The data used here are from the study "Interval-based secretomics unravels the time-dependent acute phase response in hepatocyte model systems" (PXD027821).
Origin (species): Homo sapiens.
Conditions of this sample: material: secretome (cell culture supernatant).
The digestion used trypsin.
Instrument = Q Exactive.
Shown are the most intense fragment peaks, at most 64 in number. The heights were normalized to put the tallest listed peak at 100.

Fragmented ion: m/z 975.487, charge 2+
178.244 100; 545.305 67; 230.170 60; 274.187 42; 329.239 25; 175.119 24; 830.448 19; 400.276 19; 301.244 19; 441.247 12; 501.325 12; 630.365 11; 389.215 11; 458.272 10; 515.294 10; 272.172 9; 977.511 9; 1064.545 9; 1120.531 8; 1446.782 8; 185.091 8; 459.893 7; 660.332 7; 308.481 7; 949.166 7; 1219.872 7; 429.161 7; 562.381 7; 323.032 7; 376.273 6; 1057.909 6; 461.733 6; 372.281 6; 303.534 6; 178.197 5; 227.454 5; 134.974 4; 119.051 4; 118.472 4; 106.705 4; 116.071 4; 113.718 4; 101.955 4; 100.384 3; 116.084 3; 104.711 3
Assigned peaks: 175.119 = y1 | 185.091 = internal SP | 230.170 = tag ion | 274.187 = y2 | 301.244 = a1 | 329.239 = b1 | 372.281 = a2 | 400.276 = b2 | 429.161 = internal SPED | 441.247 = y4-17 | 458.272 = y4 | 501.325 = b3 | 545.305 = y5 | 630.365 = b4 | 660.332 = y6 | 830.448 = b6 | 977.511 = b7 | 1064.545 = b8 | 1120.531 = y10
ID: (tmt)-VATEAEFSPEDSPSVR [0.99]
PTMs: a TMT 6/10/11-plex tag on the N-terminus
Formula: C81[13C]4H133N20[15N]O31
Backbone bonds with an ion: 12 of 15
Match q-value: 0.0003
From protein: Phosphoinositide 3-kinase adapter protein 1 (PIK3AP1, Q6ZUJ8)
Residues: 206-221
Neutral mass: 1948.959 Da
Order not shown by the fragments: A5-E6, P9-E10, P13-S14